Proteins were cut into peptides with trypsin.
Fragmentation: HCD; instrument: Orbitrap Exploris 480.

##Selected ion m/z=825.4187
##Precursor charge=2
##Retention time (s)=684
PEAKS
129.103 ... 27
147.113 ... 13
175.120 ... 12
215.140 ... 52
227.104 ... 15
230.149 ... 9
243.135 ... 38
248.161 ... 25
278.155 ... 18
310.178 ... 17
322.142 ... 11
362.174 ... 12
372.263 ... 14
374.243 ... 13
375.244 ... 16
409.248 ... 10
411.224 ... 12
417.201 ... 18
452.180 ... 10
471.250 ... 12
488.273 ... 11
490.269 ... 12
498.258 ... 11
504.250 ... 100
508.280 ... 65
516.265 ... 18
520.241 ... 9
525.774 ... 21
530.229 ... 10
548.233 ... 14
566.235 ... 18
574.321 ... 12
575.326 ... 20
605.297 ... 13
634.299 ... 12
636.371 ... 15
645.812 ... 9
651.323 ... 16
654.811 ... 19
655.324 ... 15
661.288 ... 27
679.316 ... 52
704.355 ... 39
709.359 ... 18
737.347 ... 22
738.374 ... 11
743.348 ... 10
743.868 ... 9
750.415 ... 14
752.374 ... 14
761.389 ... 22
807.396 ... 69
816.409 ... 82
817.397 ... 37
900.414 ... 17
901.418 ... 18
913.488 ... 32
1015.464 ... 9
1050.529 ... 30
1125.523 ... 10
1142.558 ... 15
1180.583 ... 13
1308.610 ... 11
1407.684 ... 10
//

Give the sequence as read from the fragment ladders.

Precursor m/z = 825.4187, charge = 2+, neutral mass = 1648.823 Da.

y series | from C-terminus | start H2O + H+ (19.018):
y1 147.113: +128.095 = K
y2 248.161: +101.048 = T
y3 411.224: +163.063 = Y
y4 508.280: +97.056 = P
y5 636.371: +128.091 = K
y6 750.415: +114.044 = N
y7 913.488: +163.073 = Y
y8 1050.529: +137.041 = H
y10 1308.610: +258.081 = maybe E + E
y11 1407.684: +99.074 = V
Subtract the last y ion from the whole peptide (MH+): 242.15 = a gap (could be E + L/I, or K + N, in either order)

b series from the N-terminal end, starting value H+ (1.007):
b2 243.135: +242.128 = a gap (could be E + L/I, or K + N, in either order)
b4 471.250: +228.115 = a gap (could be D + L/I, or E + V, in either order)
b6 737.347: +266.097 = a gap (could be E + H, in either order)
b7 900.414: +163.067 = Y
b9 1142.558: +242.144 = a gap (could be E + L/I, or K + N, in either order)

Joining the ladders at b 471.250 and y 1308.610: 129.02 = E
Joining the ladders at b 471.250 and y 1050.529: 129.06 = E

Reading, N- to C-terminus: {242.128}VEEHYNKPYTK (unresolved stretches are given as masses).

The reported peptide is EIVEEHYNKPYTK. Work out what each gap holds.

242.128 = EI (calculated 242.127)
Its calculated mass is 1648.810 Da, and the precursor gives 1648.823.

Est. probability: 0.98
Matched peaks:
y1-H2O	129.10
y1	147.11
a2	215.14
y2-H2O	230.15
b2	243.14
y2	248.16
internal PYT	362.17
y3	411.22
b4	471.25
y4-H2O	490.27
y4	508.28
y8 2+	525.77
y5	636.37
y10-H2O 2+	645.81
y10 2+	654.81
y11 2+	704.36
b6	737.35
b12-H2O 2+	743.35
y6	750.42
b12 2+	752.37
parent-H2O 2+	816.41
b7	900.41
b7 13C	901.42
y7	913.49
y8	1050.53
b9-NH3	1125.52
b9	1142.56
y10	1308.61
y11	1407.68